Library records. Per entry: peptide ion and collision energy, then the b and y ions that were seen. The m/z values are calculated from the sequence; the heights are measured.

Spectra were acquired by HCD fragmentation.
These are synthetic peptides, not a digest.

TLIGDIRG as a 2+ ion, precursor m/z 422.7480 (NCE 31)
215.139	33	b2
232.140	3	y2
315.682	2	y6(2+)
345.224	100	y3
460.251	5	y4
517.273	45	y5
630.357	95	y6
743.441	4	y7

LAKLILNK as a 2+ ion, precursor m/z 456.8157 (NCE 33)
147.113	46	y1
185.128	25	b2
244.166	12	y4(2+)
261.156	64	y2
313.223	20	b3
364.755	53	y6(2+)
374.240	64	y3
400.274	35	y7(2+)
426.307	59	b4
487.324	60	y4
539.392	32	b5
600.408	100	y5
652.476	11	b6
728.503	60	y6
766.519	1	b7
799.540	42	y7

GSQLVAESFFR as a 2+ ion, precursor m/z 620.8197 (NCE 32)
145.061	3	b2
175.119	6	y1
273.119	22	b3
322.187	3	y2
386.203	13	b4
469.256	5	y3
485.272	4	b5
556.288	21	y4
685.330	22	y5
756.367	100	y6
855.436	82	y7
968.520	41	y8
1096.579	1	y9

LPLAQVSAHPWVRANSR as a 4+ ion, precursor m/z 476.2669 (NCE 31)
175.119	3	y1
211.144	28	b2
324.228	2	b3
329.182	16	y8(3+)
351.704	2	y6(2+)
374.869	4	y9(3+)
427.558	6	y11(3+)
444.744	8	y7(2+)
447.231	2	y4
460.581	9	y12(3+)
493.270	100	y8(2+)
503.267	7	y13(3+)
526.946	38	y14(3+)
561.799	23	y9(2+)
564.641	15	y15(3+)
596.992	19	y16(3+)
597.318	42	y10(2+)
640.834	100	y11(2+)
690.368	85	y12(2+)
754.397	26	y13(2+)
789.916	44	y14(2+)
846.458	8	y15(2+)
985.533	2	y8

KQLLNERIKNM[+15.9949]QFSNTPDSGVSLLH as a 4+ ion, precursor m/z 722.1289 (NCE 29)
156.077	100	y1
257.161	4	b2
269.161	16	y2
370.245	4	b3
382.245	5	y3
441.761	2	b7(2+)
462.743	64	y9(2+)
469.277	24	y4
513.267	11	y10(2+)
553.971	2	b13(3+)
568.345	7	y5
582.982	4	b14(3+)
620.996	13	b15(3+)
625.367	13	y6
654.679	18	b16(3+)
687.030	2	b17(3+)
692.890	5	b11(2+)
712.399	25	y7
725.372	5	b18(3+)
756.919	5	b12(2+)
827.426	20	y8
830.454	5	b13(2+)
919.804	4	y24(3+)
924.479	62	y9
930.991	13	b15(2+)
981.515	22	b16(2+)
1025.526	5	y10
1226.601	2	y12

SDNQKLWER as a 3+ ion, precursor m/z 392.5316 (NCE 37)
175.119	69	y1
203.066	14	b2
287.135	12	b5(2+)
304.162	35	y2
317.109	2	b3
366.214	5	y5(2+)
445.168	2	b4
490.241	100	y3
603.325	96	y4
686.347	1	b6
731.420	41	y5
859.478	6	y6

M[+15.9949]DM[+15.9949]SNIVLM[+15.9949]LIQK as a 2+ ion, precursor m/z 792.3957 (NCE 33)
147.113	30	y1
263.070	73	b2
275.171	63	y2
388.255	51	y3
410.105	53	b3
497.137	14	b4
501.340	50	y4
611.180	23	b5
648.375	51	y5
724.264	37	b6
761.459	86	y6
823.332	15	b7
860.527	100	y7
936.417	8	b8
973.611	76	y8
1083.452	6	b9
1087.654	23	y9
1174.686	36	y10
1321.722	5	y11
1436.749	3	y12

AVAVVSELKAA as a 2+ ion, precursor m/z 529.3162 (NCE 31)
161.092	12	y2
171.113	94	b2
242.150	100	b3
289.187	27	y3
341.218	48	b4
359.211	6	y7(2+)
402.271	15	y4
440.287	9	b5
444.263	1	y9(2+)
449.274	1	b9(2+)
527.319	2	b6
531.314	9	y5
618.346	52	y6
717.414	64	y7
769.445	3	b8
816.483	21	y8
887.520	47	y9
968.578	1	b10